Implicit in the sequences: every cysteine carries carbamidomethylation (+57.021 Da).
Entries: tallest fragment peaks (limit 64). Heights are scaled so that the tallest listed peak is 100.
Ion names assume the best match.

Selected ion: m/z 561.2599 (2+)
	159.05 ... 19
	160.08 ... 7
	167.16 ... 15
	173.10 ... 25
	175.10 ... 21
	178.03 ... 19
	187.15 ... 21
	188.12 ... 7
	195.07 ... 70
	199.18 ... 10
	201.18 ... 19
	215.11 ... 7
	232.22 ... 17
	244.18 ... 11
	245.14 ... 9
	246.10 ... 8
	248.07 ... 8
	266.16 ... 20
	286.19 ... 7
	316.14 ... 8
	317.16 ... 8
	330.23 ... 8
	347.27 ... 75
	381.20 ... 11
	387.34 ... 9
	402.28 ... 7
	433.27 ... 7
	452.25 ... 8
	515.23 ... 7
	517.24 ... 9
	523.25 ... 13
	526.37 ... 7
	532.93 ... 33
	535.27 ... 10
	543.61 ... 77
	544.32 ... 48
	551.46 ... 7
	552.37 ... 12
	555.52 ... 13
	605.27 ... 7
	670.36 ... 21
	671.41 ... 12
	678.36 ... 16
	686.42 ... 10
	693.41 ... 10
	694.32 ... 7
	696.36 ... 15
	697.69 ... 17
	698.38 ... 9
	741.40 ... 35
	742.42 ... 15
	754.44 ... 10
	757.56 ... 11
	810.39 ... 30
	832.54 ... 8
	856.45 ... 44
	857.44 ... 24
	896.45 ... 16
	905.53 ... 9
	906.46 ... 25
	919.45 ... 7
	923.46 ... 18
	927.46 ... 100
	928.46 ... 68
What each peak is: 175.10 is y1, 523.25 is y5, 670.36 is y6, 741.40 is y7, 856.45 is y8, 927.46 is y9, 532.93 is y10^2, 195.07 is b2, 266.16 is b3, 381.20 is b4, 452.25 is b5, 686.42 is b7, 248.07 is b3-18, 167.16 is a2, 919.45 is a10, 552.37 is precursor-18^2, 671.41 is y6 isotope, 742.42 is y7 isotope, 857.44 is y8 isotope, 928.46 is y9 isotope
Call: GHADAFSGGFR
Est. probability: 0.99
Formula: C49H68N16O15 | Calculated mass: 1120.5050 Da | Bonds covered: 8 of 10 | Measured neutral mass: 1120.505 Da | Order taken from the database: G8-F10

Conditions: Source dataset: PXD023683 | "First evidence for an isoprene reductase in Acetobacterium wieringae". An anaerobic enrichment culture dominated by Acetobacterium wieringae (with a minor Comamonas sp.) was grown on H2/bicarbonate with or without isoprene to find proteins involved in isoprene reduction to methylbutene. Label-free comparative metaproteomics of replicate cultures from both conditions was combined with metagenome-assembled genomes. Proteins were subjected to digestion with trypsin. Tandem mass spectra were obtained on Orbitrap Fusion Lumos by means of HCD fragmentation. Fragment masses are of low resolution, good to about 0.5 m/z.